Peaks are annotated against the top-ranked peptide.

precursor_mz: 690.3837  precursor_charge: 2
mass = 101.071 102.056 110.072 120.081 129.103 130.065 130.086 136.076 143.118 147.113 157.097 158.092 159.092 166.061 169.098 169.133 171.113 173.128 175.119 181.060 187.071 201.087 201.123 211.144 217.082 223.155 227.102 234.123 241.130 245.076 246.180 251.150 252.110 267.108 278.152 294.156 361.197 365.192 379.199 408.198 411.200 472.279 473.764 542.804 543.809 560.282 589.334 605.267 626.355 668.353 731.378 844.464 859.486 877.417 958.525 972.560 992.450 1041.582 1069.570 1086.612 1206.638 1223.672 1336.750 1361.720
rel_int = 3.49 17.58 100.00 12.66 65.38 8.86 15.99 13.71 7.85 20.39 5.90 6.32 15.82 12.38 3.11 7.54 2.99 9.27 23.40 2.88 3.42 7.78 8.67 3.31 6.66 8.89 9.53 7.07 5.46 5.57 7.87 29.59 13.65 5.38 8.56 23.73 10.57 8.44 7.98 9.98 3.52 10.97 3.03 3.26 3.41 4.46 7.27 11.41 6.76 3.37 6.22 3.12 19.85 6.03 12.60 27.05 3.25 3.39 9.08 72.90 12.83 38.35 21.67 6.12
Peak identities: 110.072 -> imm(H); 129.103 -> a1; 130.086 -> y1-NH3; 147.113 -> y1; 157.097 -> b1; 211.144 -> int PL; 252.110 -> int HN; 278.152 -> y2; 294.156 -> b2; 361.197 -> y3-H2O; 365.192 -> int HNI; 379.199 -> y3; 408.198 -> b3; 542.804 -> b9-H2O(2+); 543.809 -> y9(2+); 589.334 -> y5; 859.486 -> y7; 972.560 -> y8; 1069.570 -> y9-NH3; 1086.612 -> y9; 1206.638 -> y10-NH3; 1223.672 -> y10
Likeliest peptide: (carb)-LHNINRPLTMK [90%]
Mods: carbamylation on the N-terminus
Share of listed intensity explained: 58%
From protein: Trans-acting T-cell-specific transcription factor GATA-3 (GATA3, P23771)
Protein positions: 347-357
Order taken from the database: N5-R6, P7-L8

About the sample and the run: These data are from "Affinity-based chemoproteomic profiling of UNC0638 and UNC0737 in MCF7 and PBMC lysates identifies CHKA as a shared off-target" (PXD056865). Source organism: Homo sapiens. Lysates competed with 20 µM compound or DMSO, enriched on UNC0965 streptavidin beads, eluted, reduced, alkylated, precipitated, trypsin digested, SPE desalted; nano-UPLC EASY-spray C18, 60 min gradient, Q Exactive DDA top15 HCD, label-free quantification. Sample conditions: strain: MCF7; material: whole cell lysate; extract: affinity pull-down on immobilised UNC0965 (biotinylated UNC0638). The enzyme used for digestion was trypsin. Source instrument: Q Exactive. Fragments with a clear isotope pattern were recalculated as singly charged ions.